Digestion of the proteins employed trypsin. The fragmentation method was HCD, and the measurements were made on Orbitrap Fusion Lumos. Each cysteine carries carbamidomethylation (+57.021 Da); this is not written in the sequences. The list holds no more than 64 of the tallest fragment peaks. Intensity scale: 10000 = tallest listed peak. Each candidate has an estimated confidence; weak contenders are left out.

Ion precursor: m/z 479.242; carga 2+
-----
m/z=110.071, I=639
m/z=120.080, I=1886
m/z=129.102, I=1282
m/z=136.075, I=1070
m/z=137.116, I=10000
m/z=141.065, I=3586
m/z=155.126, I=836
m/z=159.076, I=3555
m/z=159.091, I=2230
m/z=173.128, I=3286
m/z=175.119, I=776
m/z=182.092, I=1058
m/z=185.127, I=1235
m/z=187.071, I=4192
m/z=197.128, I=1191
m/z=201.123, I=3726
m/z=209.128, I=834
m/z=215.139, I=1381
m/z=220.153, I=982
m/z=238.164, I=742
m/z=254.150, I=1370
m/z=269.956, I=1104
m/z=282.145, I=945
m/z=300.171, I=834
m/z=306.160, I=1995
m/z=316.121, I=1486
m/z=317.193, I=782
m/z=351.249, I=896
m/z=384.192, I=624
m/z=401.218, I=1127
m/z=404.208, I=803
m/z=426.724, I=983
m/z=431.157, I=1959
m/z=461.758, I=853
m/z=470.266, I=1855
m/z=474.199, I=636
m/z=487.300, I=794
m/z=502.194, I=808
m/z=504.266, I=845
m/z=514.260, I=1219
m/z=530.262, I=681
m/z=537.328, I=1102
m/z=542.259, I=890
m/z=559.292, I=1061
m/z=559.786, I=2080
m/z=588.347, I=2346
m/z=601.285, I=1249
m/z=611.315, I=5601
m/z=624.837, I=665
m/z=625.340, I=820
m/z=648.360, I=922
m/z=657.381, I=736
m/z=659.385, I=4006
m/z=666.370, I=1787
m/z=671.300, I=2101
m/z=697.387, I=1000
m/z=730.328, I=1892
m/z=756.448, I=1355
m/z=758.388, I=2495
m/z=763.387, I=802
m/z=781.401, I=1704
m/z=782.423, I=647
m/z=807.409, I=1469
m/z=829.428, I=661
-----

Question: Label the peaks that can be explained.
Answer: 120.080 = F immonium, 182.092 = b2-H2O, 185.127 = y1, 282.145 = y2-NH3, 306.160 = y5(2+), 514.260 = y4, 611.315 = y5, 758.388 = y6, 829.428 = y7

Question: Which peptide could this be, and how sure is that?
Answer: QAFPNTNR(+10.01) (confident, 99%)

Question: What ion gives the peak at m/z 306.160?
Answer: The peak at m/z 306.160 comes from y5(2+), that is, the last 5 residues (PNTNR), charge 2+.

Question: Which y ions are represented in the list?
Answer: y1, y4, y5, y6 and y7.

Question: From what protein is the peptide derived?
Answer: Elongation factor 1-gamma (EEF1G, P26641), residues 182 to 189.